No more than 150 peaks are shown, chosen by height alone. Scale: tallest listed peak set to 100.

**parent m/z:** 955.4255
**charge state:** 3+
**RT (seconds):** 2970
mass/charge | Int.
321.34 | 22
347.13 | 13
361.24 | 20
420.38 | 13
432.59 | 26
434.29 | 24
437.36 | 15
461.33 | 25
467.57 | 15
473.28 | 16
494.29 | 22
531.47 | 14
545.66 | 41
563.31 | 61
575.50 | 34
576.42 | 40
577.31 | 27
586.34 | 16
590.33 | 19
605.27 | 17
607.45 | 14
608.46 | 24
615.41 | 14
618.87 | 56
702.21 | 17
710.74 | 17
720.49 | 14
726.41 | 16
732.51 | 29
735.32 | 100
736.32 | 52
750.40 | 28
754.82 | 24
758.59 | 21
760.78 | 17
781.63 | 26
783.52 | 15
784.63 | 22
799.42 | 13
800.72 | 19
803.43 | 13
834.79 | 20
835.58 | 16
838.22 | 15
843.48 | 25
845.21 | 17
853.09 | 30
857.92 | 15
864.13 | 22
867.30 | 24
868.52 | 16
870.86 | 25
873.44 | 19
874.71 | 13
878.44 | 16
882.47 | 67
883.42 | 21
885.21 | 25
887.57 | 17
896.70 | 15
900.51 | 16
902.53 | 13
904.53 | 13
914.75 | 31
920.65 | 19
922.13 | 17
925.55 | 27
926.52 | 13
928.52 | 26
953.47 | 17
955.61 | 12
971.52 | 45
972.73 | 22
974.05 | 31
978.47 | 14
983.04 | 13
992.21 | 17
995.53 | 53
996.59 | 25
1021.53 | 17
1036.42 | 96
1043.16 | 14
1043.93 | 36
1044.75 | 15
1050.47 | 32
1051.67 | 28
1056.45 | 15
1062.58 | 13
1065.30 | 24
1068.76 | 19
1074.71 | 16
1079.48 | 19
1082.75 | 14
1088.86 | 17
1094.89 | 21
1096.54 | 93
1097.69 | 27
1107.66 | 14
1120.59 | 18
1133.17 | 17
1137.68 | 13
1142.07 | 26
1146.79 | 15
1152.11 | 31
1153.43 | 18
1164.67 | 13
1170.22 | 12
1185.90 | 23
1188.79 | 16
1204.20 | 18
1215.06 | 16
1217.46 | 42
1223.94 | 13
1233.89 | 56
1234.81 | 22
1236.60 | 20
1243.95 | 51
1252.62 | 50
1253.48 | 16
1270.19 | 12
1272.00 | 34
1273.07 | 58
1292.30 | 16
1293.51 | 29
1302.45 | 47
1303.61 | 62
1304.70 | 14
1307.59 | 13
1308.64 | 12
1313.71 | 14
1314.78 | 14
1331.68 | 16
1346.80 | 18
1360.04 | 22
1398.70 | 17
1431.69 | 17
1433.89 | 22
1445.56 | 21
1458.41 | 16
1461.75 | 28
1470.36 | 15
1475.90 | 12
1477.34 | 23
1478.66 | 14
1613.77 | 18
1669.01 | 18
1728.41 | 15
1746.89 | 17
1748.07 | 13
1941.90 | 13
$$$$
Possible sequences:
  TC[Carbamidomethyl]VADESHAGC[Carbamidomethyl]DKSLHTLFGDELC[Propionamide]K: 0.85
  something else: 0.15
Calculated mass: 2863.2575 Da | Precursor error: -1.0 ppm
Assigned peaks: y2+ 321.34, b3+ 361.24, y3+ 434.29, y4+ 563.31, y6+ 735.32, y6+ iso1 736.32, y13++ 781.63, y7+ 882.47, y7+ iso1 883.42, b16++ 885.21, b9+ 971.52, y8-NH3+ 978.47, y17++ or b18-H2O++ 983.04, b18++ 992.21, y8+ 995.53, y8+ iso1 996.59, y9+ 1096.54, y9+ iso1 1097.69, y21++ 1217.46, y22++ 1252.62, y23++ 1302.45, b12+ 1303.61, b12+ iso1 1304.70, y11+ 1346.80, b13+ 1431.69

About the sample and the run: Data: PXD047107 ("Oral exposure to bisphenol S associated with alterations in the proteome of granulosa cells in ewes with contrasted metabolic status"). The sample comes from Ovis aries. The study examines how chronic oral bisphenol S exposure (0 or 50 µg/kg/day) affects the granulosa cell proteome of ewes on restricted or well-fed diets, in a 2x2 design with 4 pooled biological replicates per group. Protein digestion was performed with trypsin. For these measurements the instrument was LTQ Orbitrap Velos. Low-resolution MS/MS; allow 0.5 m/z on fragment masses.